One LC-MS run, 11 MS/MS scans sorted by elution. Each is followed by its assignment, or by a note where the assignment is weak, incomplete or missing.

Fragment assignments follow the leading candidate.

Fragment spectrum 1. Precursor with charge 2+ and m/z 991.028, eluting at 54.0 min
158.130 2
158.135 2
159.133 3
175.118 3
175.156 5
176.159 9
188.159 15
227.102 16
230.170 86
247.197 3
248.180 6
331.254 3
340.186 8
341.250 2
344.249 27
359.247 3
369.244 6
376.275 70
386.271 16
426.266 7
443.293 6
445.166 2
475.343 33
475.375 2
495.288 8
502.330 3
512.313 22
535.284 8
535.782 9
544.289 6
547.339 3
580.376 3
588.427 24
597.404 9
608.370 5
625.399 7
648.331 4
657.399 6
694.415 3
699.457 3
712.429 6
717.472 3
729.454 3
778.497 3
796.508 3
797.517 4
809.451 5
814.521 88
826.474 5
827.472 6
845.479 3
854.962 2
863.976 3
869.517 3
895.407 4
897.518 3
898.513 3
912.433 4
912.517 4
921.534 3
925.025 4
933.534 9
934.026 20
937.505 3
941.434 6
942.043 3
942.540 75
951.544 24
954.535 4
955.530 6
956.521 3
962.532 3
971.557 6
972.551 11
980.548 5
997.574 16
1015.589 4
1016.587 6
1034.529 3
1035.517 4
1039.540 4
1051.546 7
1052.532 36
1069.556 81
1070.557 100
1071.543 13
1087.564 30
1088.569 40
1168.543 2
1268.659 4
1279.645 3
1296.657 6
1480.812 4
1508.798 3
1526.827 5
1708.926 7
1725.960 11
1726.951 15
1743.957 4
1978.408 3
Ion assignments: 376.275: y_1 +K(tmt) | 475.343: y_2 +V | 588.427: y_3 +I | 717.472: y_4 +E | 814.521: y_5 +P | 386.271: b_1 +(tmt)-R | 443.293: b_2 +G | 359.247: y_1-NH3 | 699.457: y_4-H2O | 796.508: y_5-H2O | 912.517: y_6-NH3 | 426.266: b_2-NH3 | 512.313: b_3-H3PO4 | 625.399: b_4-H3PO4 | 712.429: b_5-H3PO4 | 826.474: b_6-H3PO4 | 954.535: b_8-H3PO4 | 1069.556: b_9-H3PO4 | 535.284: b_9-H3PO4++ | 648.331: b_11-H3PO4++ | 942.043: p-H3PO4++ | 340.186: PEI internal | 230.170: intact tag | 535.782: b_9-H3PO4++ isotope | 1070.557: b_9-H3PO4 isotope
Shortlist:
1) (tmt)-RGS(ph)LSNAGDPEIVK(tmt) [fair]
2) (tmt)-RGSLS(ph)NAGDPEIVK(tmt) [speculative]
The doubt is over which residue is modified.
Species: Homo sapiens

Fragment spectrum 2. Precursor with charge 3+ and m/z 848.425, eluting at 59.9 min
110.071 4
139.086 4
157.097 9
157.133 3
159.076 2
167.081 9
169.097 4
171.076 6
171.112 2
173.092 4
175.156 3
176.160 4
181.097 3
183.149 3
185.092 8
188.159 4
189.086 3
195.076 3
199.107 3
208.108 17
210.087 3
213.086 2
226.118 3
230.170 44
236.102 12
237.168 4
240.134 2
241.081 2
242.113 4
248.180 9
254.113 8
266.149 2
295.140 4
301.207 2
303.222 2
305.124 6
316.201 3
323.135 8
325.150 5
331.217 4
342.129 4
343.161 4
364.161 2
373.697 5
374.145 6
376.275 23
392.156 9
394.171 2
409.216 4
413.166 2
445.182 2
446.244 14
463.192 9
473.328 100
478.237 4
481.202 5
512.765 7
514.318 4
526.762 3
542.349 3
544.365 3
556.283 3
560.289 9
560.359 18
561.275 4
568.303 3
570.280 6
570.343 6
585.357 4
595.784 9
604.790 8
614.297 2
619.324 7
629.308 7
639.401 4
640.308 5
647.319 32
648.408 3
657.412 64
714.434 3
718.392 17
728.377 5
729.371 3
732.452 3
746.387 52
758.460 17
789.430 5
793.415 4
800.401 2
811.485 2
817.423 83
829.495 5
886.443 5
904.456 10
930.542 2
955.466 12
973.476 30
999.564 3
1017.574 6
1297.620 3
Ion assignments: 376.275: y_1 +K(tmt) | 473.328: y_2 +P | 237.168: y_2++ | 560.359: y_3 +S | 657.412: y_4 +P | 758.460: y_5 +T | 829.495: y_6 +A | 930.542: y_7 +T | 1017.574: y_8 +S | 331.217: b_1 +(tmt)-T | 446.244: b_2 +D | 560.289: b_3 +N | 647.319: b_4 +S | 746.387: b_5 +V | 817.423: b_6 +A | 904.456: b_7 +S | 542.349: y_3-H2O | 639.401: y_4-H2O | 811.485: y_6-H2O | 999.564: y_8-H2O | 629.308: b_4-H2O | 728.377: b_5-H2O | 800.401: b_6-NH3 | 886.443: b_7-H2O | 973.476: b_8-H3PO4 | 303.222: a_1 | 619.324: a_4 | 718.392: a_5 | 789.430: a_6 | 157.097: PS-CO internal | 159.076: AS internal | 167.081: PS-H2O internal | 171.076: ST-H2O internal | 171.112: VA internal | 173.092: TA internal | 181.097: TP-H2O internal | 185.092: PS internal | 189.086: ST internal | 199.107: TP internal | 343.161: PSSA internal | 230.170: intact tag
Shortlist:
1) (tmt)-TDNSVASS(ph)PSSAISTATPSPK(tmt) [firm]
Species: Homo sapiens

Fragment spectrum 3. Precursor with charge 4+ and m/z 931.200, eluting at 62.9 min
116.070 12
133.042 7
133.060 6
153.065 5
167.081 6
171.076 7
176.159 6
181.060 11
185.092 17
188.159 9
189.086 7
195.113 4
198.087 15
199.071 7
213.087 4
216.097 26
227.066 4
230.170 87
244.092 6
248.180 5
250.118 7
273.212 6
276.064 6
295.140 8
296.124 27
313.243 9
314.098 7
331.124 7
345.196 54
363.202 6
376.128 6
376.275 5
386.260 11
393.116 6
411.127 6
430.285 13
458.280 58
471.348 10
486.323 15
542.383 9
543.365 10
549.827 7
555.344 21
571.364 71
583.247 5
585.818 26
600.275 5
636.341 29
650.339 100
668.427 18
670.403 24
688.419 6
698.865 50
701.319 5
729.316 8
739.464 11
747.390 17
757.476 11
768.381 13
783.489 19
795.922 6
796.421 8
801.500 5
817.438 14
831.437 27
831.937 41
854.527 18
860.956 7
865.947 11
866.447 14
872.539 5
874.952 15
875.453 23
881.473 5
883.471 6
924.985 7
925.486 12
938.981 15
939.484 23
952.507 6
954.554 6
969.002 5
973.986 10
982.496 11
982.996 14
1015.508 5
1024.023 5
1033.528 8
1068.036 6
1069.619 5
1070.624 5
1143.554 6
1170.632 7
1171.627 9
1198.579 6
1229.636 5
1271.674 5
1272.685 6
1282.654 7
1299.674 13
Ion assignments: 116.070: y_1 +P | 411.127: y_3 +QS(ph) | 768.381: y_4 +K(tmt) | 881.473: y_5 +L | 952.507: y_6 +A | 345.196: b_1 +(tmt)-D | 458.280: b_2 +L | 571.364: b_3 +L | 1170.632: b_9 | 585.818: b_9++ | 1299.674: b_10 +E | 650.339: b_10++ | 698.865: b_11++ +P | 747.390: b_12++ +P | 795.922: b_13++ +P | 831.437: b_14++ +A | 874.952: b_15++ +S | 938.981: b_16++ +Q | 982.496: b_17++ +S | 185.092: y_2-H3PO4 | 393.116: y_3-H2O | 670.403: y_4-H3PO4 | 783.489: y_5-H3PO4 | 854.527: y_6-H3PO4 | 1069.619: y_8-H3PO4 | 1282.654: b_10-NH3 | 865.947: b_15-H2O++ | 866.447: b_15-NH3++ | 973.986: b_17-NH3++ | 1024.023: b_18-H2O++ | 430.285: a_2 | 543.365: a_3 | 1271.674: a_10 | 171.076: ST-H2O internal | 189.086: ST internal | 195.113: PP internal | 198.087: SQ-H2O internal | 216.097: SQ internal | 244.092: QD internal | 276.064: DC(cam) internal | 331.124: SQD internal | 363.202: PPPA internal | 376.128: C(cam)SQ internal | 471.348: LK(tmt) internal | 486.323: K(tmt)Q internal | 542.383: ALK(tmt) internal | 600.275: PSGSRD internal | 133.042: imm(C(cam)) | 230.170: intact tag | 796.421: b_13++ isotope | 831.937: b_14++ isotope | 875.453: b_15++ isotope | 939.484: b_16++ isotope | 982.996: b_17++ isotope | 1070.624: y_8-H3PO4 isotope | 1171.627: b_9 isotope | 1272.685: a_10 isotope
Shortlist:
1) (tmt)-DLLPSGSRDEPPPASQSTSQDC(cam)SQALK(tmt)QS(ph)P [firm]
Species: Homo sapiens

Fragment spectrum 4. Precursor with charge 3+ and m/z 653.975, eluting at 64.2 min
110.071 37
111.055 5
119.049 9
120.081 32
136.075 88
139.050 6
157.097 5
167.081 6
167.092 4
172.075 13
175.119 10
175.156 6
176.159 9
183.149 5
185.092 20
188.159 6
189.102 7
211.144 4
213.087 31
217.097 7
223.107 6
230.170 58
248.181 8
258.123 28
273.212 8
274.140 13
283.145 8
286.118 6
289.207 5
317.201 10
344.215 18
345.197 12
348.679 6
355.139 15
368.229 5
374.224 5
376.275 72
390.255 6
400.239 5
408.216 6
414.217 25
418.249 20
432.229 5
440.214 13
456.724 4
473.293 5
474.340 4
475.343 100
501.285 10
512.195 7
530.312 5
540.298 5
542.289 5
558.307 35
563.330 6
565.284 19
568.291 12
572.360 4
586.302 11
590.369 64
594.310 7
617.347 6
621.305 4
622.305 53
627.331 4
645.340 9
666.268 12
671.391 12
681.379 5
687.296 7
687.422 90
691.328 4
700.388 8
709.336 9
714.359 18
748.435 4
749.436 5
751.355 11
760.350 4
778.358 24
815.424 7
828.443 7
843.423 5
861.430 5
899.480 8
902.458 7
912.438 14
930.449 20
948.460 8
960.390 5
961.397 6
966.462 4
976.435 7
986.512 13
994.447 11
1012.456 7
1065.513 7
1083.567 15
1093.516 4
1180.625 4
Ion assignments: 376.275: y_1 +K(tmt) | 475.343: y_2 +V | 590.369: y_3 +D | 687.422: y_4 +P | 344.215: y_4++ | 317.201: b_1 +(tmt)-S | 418.249: b_2 +T | 565.284: b_3 +M(ox) | 622.305: b_4 +G | 709.336: b_5 +S | 572.360: y_3-H2O | 400.239: b_2-H2O | 501.285: b_3-CH4SO | 558.307: b_4-CH4SO | 645.340: b_5-CH4SO | 691.328: b_5-H2O | 778.358: b_6-H3PO4 | 1012.456: b_8-H3PO4 | 289.207: a_1 | 390.255: a_2 | 594.310: a_4 | 185.092: PD-CO internal | 213.087: PD internal | 120.081: imm(F) | 136.075: imm(Y) | 230.170: intact tag
Shortlist:
1) (tmt)-STM(ox)GSS(ph)FSYPDVK(tmt) [tentative]
2) (tmt)-STM(ox)GSSFSY(ph)PDVK(tmt) [speculative]
3) (tmt)-STM(ox)GSSFS(ph)YPDVK(tmt) [speculative]
The doubt is over which residue is modified.
Species: Homo sapiens

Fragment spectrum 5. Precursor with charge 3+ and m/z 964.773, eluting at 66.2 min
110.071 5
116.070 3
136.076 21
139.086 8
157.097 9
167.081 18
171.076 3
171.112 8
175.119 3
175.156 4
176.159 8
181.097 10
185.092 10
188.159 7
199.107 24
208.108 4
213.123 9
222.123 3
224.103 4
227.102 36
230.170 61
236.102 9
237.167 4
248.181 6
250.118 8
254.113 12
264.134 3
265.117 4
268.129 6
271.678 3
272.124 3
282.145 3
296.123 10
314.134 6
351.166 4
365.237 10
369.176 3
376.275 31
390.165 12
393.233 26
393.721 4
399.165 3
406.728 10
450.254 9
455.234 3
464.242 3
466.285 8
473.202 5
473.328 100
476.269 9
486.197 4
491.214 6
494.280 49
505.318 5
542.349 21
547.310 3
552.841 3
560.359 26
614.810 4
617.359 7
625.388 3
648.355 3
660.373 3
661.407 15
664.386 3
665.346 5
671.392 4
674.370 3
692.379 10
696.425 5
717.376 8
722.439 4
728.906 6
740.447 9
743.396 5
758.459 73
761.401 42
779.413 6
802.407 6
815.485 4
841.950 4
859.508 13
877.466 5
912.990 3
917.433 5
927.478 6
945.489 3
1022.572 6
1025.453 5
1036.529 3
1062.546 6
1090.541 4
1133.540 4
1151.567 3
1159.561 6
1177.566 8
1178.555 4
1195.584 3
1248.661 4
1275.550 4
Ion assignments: 376.275: y_1 +K(tmt) | 473.328: y_2 +P | 237.167: y_2++ | 560.359: y_3 +S | 661.407: y_4 +T | 758.459: y_5 +P | 859.508: y_6 +T | 1022.572: y_7 +Y | 1248.661: y_9 +PE | 393.233: b_1 +(tmt)-Y | 494.280: b_2 +T | 692.379: b_4 +PT | 542.349: y_3-H2O | 271.678: y_3-H2O++ | 740.447: y_5-H2O | 476.269: b_2-H2O | 674.370: b_4-H2O | 761.401: b_5-H3PO4 | 945.489: b_7-H3PO4 | 1025.453: b_7-H2O | 1195.584: b_9-H3PO4 | 1275.550: b_9-H2O | 365.237: a_1 | 466.285: a_2 | 664.386: a_4 | 157.097: PS-CO internal | 167.081: PS-H2O internal | 171.112: TP-CO internal | 181.097: TP-H2O internal | 185.092: PS internal | 199.107: TP internal | 227.102: PE internal | 254.113: SPS-H2O internal | 265.117: YT internal | 272.124: SPS internal | 390.165: PEY internal | 491.214: PEYT internal | 136.076: imm(Y) | 230.170: intact tag
Shortlist:
1) (tmt)-YTPTS(ph)PSYSPSS(ph)PEYTPTSPK(tmt) [speculative]
2) (tmt)-YTPTS(ph)PSYS(ph)PSSPEYTPTSPK(tmt) [speculative]
3) (tmt)-YTPTSPS(ph)YSPSS(ph)PEYTPTSPK(tmt) [speculative]
4) (tmt)-YTPTSPS(ph)YS(ph)PSSPEYTPTSPK(tmt) [speculative]
The doubt is over which residue is modified.

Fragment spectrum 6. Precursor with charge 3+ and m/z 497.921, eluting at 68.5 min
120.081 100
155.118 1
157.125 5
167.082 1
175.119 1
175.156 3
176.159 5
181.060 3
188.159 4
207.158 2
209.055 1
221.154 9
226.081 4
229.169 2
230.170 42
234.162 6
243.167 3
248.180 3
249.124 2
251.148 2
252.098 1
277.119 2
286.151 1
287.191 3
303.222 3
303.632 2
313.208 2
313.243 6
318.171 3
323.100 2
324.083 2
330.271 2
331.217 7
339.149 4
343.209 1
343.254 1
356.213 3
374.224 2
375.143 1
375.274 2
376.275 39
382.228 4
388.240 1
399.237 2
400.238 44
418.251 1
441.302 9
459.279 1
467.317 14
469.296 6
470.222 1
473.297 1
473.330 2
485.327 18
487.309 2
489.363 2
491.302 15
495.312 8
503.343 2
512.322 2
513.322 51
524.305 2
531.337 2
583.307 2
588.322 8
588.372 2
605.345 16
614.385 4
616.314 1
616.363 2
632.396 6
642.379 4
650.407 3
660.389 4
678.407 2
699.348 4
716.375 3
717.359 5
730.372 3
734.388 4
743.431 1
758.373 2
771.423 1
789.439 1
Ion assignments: 376.275: y_1 +K(tmt) | 491.302: y_2 +D | 605.345: y_3 +N | 734.388: y_4 +E | 331.217: b_1 +(tmt)-T | 758.373: b_4 +S(ph)LF | 588.322: y_3-NH3 | 716.375: y_4-H2O | 717.359: y_4-NH3 | 400.238: b_2-H3PO4 | 513.322: b_3-H3PO4 | 660.389: b_4-H3PO4 | 789.439: b_5-H3PO4 | 303.222: a_1 | 470.222: a_2 | 583.307: a_3 | 730.372: a_4 | 249.124: FE-CO internal | 277.119: FE internal | 120.081: imm(F) | 230.170: intact tag
Shortlist:
1) (tmt)-TS(ph)LFENDK(tmt) [firm]
Species: Homo sapiens

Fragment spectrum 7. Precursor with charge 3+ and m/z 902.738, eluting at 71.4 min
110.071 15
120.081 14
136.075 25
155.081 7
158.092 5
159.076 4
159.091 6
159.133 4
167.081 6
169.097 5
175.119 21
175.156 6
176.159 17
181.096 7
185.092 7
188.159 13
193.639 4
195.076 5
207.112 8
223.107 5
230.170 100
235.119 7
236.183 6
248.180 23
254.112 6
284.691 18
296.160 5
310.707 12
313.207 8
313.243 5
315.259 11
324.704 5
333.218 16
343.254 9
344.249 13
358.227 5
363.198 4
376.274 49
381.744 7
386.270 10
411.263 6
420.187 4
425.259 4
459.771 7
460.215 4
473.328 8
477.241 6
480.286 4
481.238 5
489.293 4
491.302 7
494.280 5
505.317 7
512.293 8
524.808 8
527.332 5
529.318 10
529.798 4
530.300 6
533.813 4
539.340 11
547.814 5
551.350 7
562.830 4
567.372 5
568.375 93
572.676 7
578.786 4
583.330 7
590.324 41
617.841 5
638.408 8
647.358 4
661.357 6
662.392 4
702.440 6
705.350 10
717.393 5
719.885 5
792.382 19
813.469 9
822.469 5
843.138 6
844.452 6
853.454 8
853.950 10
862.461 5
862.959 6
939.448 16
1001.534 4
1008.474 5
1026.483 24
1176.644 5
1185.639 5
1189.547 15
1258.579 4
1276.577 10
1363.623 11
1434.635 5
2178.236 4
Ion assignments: 175.119: y_1 +R | 363.198: y_3 +ST | 477.241: y_4 +N | 590.324: y_5 +L | 705.350: y_6 +D | 792.382: y_7 +S | 939.448: y_8 +F | 1026.483: y_9 +S | 1189.547: y_10 +Y | 1276.577: y_11 +S | 386.270: b_1 +(tmt)-R | 193.639: b_1++ | 158.092: y_1-NH3 | 460.215: y_4-NH3 | 1008.474: y_9-H2O | 568.375: b_3-H3PO4 | 284.691: b_3-H3PO4++ | 333.218: b_4-H3PO4++ | 381.744: b_5-H3PO4++ | 425.259: b_6-H3PO4++ | 512.293: b_8-H3PO4++ | 547.814: b_9-H3PO4++ | 583.330: b_10-H3PO4++ | 120.081: imm(F) | 136.075: imm(Y) | 230.170: intact tag
Shortlist:
1) (tmt)-RLS(ph)PPSSSAAS(ph)SYSFSDLNSTR [fair]
2) (tmt)-RLS(ph)PPSSSAASS(ph)YSFSDLNSTR [speculative]
The doubt is over which residue is modified.
Species: Homo sapiens

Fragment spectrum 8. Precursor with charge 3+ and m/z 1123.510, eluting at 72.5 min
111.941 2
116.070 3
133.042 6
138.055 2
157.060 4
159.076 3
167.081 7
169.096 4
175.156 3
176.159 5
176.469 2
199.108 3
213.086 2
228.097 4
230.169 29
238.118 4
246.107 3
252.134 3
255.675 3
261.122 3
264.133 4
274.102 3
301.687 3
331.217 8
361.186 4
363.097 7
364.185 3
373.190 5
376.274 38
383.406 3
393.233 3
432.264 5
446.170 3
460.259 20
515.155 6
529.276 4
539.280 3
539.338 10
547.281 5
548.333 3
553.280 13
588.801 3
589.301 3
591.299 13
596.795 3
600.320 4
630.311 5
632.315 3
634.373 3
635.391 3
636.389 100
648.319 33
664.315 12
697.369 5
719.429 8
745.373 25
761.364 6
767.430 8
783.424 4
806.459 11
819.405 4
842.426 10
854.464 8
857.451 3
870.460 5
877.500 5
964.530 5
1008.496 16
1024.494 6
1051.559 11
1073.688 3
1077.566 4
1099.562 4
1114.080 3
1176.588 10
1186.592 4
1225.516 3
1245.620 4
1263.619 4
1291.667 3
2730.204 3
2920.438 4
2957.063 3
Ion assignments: 376.274: y_1 +K(tmt) | 539.338: y_2 +Y | 636.389: y_3 +P | 783.424: y_4 +M(ox) | 870.460: y_5 +S | 1186.592: y_9 | 331.217: b_1 +(tmt)-T | 460.259: b_2 +E | 591.299: b_3 +M | 648.319: b_4 +G | 745.373: b_5 +P | 842.426: b_6 +P | 719.429: y_4-CH4SO | 806.459: y_5-CH4SO | 877.500: y_6-CH4SO | 964.530: y_7-CH4SO | 1051.559: y_8-CH4SO | 630.311: b_4-H2O | 1008.496: b_8-H3PO4 | 1176.588: b_10-H3PO4 | 1263.619: b_11-H3PO4 | 432.264: a_2 | 159.076: AS internal | 169.096: PA internal | 228.097: ASS-H2O internal | 246.107: ASS internal | 252.134: GPP internal | 261.122: PY internal | 274.102: SDA internal | 363.097: C(cam)SD internal | 133.042: imm(C(cam)) | 230.169: intact tag
Shortlist:
1) (tmt)-TEMGPPPS(ph)PASTC(cam)SDASSIASSASM(ox)PYK(tmt) [firm]
Species: Homo sapiens

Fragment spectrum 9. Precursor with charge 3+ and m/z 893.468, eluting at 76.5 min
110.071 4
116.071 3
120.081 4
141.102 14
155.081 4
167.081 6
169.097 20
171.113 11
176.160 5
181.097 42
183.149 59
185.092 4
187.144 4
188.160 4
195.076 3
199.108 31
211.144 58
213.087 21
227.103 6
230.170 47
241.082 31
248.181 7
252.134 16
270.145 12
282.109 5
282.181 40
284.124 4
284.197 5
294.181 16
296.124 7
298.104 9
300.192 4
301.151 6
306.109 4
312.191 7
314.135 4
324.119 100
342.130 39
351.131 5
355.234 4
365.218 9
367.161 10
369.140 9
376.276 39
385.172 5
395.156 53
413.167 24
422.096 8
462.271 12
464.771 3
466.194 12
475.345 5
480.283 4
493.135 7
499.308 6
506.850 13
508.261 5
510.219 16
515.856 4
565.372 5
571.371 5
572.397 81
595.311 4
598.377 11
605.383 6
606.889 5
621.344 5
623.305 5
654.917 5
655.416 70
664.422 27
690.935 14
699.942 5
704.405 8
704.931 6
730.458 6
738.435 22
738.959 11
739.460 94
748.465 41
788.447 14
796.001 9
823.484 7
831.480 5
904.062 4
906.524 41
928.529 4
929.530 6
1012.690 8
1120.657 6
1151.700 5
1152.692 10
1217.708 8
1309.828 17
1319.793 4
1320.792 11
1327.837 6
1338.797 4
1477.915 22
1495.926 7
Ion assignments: 376.276: y_1 +K(tmt) | 475.345: y_2 +V | 572.397: y_3 +P | 704.405: y_8++ | 788.447: y_10++ +PA | 1012.690: y_5-H3PO4 | 506.850: y_5-H3PO4++ | 571.371: y_6-H3PO4++ | 606.889: y_7-H3PO4++ | 1309.828: y_8-H3PO4 | 655.416: y_8-H3PO4++ | 690.935: y_9-H3PO4++ | 1477.915: y_10-H3PO4 | 739.460: y_10-H3PO4++ | 796.001: y_11-H3PO4++ | 241.082: b_2-H3PO4 | 342.130: b_3-H3PO4 | 422.096: b_3-H2O | 413.167: b_4-H3PO4 | 493.135: b_4-H2O | 510.219: b_5-H3PO4 | 623.305: b_6-H3PO4 | 252.134: TAP-H2O internal | 270.145: TAP internal | 282.181: APL internal | 294.181: PTI-H2O internal | 312.191: PTI internal | 480.283: PLAPT internal | 823.484: PAPAEK(tmt) internal | 230.170: intact tag
Shortlist:
1) (ac)-S(ph)ETAPLAPTIPAPAEK(tmt)T(ph)PVK(tmt) [good]
2) (ac)-SET(ph)APLAPTIPAPAEK(tmt)T(ph)PVK(tmt) [speculative]
The doubt is over which residue is modified.
Species: Homo sapiens

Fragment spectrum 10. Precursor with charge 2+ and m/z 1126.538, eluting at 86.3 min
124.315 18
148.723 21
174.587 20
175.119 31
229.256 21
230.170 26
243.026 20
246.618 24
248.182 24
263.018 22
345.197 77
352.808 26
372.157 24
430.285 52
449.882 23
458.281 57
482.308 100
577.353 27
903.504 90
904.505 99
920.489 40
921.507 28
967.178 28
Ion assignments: 175.119: y_1 +R | 482.308: y_4 +PPL | 345.197: b_1 +(tmt)-D | 458.281: b_2 +L | 920.489: b_6 | 903.504: y_9-H3PO4 | 430.285: a_2 | 577.353: a_3 | 230.170: intact tag | 904.505: y_9-H3PO4 isotope
Shortlist:
1) (tmt)-DLFSLDSEDPSPAS(ph)PPLR [tentative]
2) (tmt)-DLFSLDSEDPS(ph)PASPPLR [speculative]
3) (tmt)-DLFSLDS(ph)EDPSPASPPLR [speculative]
The doubt is over which residue is modified.
Species: Homo sapiens

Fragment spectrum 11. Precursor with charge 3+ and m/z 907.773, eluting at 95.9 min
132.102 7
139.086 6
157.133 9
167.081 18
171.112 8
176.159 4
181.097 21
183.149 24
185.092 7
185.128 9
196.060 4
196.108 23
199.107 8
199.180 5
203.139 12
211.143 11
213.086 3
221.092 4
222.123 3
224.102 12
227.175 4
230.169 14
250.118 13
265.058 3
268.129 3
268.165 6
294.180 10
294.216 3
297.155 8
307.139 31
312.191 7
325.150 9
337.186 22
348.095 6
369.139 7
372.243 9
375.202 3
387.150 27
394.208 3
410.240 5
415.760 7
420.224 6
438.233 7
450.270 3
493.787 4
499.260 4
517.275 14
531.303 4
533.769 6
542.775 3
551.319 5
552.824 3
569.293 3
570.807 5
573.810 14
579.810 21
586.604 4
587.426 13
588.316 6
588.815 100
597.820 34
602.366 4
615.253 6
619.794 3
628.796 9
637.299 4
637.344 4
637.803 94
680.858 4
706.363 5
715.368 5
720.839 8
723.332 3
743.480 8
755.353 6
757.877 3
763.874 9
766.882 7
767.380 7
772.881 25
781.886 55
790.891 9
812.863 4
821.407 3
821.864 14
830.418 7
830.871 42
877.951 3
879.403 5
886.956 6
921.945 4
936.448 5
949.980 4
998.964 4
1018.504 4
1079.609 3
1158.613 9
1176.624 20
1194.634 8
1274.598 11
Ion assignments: 132.102: y_1 +L | 203.139: y_2 +A | 587.426: b_1 +(tmt)-K(tmt) | 294.216: b_1++ | 1274.598: b_8 | 637.803: b_8++ | 830.871: b_12++ | 879.403: b_13++ +P | 185.128: y_2-H2O | 743.480: b_3-H3PO4 | 372.243: b_3-H3PO4++ | 415.760: b_4-H3PO4++ | 499.260: b_5-H2O++ | 542.775: b_6-H2O++ | 531.303: b_7-H3PO4++ | 1176.624: b_8-H3PO4 | 588.815: b_8-H3PO4++ | 628.796: b_8-H2O++ | 637.344: b_9-H3PO4++ | 680.858: b_10-H3PO4++ | 720.839: b_10-H2O++ | 781.886: b_12-H3PO4++ | 821.864: b_12-H2O++ | 830.418: b_13-H3PO4++ | 886.956: b_14-H3PO4++ | 998.964: b_16-H3PO4++ | 167.081: PS-H2O internal | 171.112: LG internal | 181.097: PT-H2O internal | 183.149: PL-CO internal | 185.092: PS internal | 199.107: PT internal | 199.180: LL-CO internal | 211.143: PL internal | 213.086: DP internal | 227.175: LL internal | 265.058: S(ph)P internal | 268.165: PLG internal | 294.180: PTL-H2O internal | 312.191: PTL internal | 387.150: DPSS internal | 230.169: intact tag
Shortlist:
1) (tmt)-K(tmt)SS(ph)SSSGDPSSDPLGS(ph)PTLLAL [tentative]
2) (tmt)-K(tmt)S(ph)SSSSGDPSSDPLGS(ph)PTLLAL [tentative]
The doubt is over which residue is modified.
Species: Homo sapiens

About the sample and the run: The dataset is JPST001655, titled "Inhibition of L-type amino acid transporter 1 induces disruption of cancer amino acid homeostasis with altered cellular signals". The sample originates from Homo sapiens. Sample conditions: material: biliary tract cancer cells; strain: KKU-213; time: 30 min; extract: Fe(III)-IMAC phosphopeptide enrichment. Protease for the digest: trypsin. The instrument used was Q Exactive.